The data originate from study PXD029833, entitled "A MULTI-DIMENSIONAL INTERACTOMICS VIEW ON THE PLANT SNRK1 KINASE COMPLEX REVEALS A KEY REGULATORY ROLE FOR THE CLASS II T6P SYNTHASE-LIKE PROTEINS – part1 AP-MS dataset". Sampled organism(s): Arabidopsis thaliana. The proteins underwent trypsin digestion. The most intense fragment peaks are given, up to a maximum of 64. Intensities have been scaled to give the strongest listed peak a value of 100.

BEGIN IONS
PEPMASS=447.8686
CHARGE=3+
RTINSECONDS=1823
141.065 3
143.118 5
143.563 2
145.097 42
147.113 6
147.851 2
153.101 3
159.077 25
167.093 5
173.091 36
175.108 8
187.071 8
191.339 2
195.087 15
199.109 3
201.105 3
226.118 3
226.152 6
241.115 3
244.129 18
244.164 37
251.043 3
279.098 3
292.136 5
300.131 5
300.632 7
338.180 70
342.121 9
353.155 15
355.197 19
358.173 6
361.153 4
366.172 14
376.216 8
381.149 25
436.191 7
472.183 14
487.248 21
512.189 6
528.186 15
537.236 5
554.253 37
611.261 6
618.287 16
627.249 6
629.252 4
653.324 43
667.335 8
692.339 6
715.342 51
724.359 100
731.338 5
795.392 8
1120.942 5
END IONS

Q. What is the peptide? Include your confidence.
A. DAGHM(+15.99)VPMDQPK
Assignment confidence: 99%

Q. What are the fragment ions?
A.
147.113	y1+
244.164	y2+
487.248	y4+
244.129	y4++
618.287	y5+
715.342	y6+
358.173	y6++
187.071	b2+
381.149	b4+
528.186	b5+
627.249	b6+
226.152	y2-H2O+
355.197	y3-NH3+
159.077	a2+
353.155	a4+
342.121	int. GHM(+15.99)
472.183	int. PMDQ

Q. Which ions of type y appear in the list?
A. y1, y2, y4, y5 and y6.

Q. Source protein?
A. Serine carboxypeptidase-like 48 (SCPL48, Q56WF8), residues 475 to 486; it is shared, with other genes numbering 5.

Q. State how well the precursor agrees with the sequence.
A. m/z (calc) = 447.8690; error = -1.0 ppm.